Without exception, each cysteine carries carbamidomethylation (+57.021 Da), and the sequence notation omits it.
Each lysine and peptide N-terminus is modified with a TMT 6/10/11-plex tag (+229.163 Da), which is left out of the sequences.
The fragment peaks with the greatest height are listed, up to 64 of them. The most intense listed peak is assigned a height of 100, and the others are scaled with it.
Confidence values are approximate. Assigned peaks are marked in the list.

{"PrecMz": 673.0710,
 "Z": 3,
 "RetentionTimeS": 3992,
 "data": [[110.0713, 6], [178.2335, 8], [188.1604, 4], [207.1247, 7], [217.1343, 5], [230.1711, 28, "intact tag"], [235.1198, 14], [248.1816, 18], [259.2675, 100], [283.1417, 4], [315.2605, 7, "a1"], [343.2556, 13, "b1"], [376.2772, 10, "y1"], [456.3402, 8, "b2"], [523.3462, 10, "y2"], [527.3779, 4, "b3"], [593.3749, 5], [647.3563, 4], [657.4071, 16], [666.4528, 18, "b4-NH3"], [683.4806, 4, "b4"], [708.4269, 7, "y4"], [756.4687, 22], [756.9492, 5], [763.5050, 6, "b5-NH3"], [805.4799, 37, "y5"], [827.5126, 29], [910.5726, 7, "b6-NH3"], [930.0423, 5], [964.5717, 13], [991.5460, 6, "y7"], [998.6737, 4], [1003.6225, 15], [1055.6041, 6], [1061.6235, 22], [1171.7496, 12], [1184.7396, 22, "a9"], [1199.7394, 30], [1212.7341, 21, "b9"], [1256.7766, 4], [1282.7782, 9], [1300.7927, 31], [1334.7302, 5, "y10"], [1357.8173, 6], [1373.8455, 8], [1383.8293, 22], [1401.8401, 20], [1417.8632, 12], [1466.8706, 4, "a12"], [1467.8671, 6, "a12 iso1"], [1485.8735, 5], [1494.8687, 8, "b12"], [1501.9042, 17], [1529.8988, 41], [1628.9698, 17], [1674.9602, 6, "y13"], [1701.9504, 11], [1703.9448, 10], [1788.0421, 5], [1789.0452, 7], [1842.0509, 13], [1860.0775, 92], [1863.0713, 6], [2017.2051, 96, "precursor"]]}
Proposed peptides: {"IIARPFVGEPGQFK": 0.99}
Mass error: -0.7 ppm; Backbone bonds with an ion: 9 of 13; Protein match: Phosphopentomutase (drm, P46353); Protein's organism: Bacillus subtilis; Neutral mass: 2016.191 Da; Order not fixed by the main ion series: P5-V7, G8-E9, G11-Q12

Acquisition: Sample species: Bacillus subtilis PY79. The sample: strain: PY79; material: mature spores; extract: high pH reversed-phase peptide fraction; fraction: 8. Proteolysis: trypsin. The data come from Orbitrap Fusion.